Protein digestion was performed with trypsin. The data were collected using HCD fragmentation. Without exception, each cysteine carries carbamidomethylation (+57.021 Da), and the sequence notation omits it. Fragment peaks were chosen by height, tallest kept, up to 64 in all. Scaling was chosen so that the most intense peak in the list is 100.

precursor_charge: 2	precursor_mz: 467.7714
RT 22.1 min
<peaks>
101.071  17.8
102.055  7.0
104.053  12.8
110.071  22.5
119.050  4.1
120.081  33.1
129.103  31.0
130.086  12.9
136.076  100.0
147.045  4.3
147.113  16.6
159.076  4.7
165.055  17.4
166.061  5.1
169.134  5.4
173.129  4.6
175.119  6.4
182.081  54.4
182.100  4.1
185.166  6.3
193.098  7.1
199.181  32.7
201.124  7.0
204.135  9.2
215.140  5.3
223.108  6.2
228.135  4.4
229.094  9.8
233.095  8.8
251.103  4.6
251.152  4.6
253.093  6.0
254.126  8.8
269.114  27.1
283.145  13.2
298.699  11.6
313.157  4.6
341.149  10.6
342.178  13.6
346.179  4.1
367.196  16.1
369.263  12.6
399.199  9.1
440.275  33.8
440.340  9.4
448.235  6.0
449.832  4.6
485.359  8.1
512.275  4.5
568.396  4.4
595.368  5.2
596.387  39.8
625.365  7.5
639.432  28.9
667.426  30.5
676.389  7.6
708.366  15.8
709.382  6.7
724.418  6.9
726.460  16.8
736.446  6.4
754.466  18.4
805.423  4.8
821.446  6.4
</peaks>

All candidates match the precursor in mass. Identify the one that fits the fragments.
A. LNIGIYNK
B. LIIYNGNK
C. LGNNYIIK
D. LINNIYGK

Candidate D: LINNIYGK. b and y ion matches: 3 for A, 3 for B, 3 for C and 5 for D.

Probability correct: 98%
Marked peaks: 129.103 is y1-H2O, 130.086 is y1-NH3, 136.076 is Y immonium, 147.113 is y1, 199.181 is a2, 204.135 is y2, 342.178 is INN internal, 346.179 is y6-NH3²⁺, 367.196 is y3, 708.366 is y6, 821.446 is y7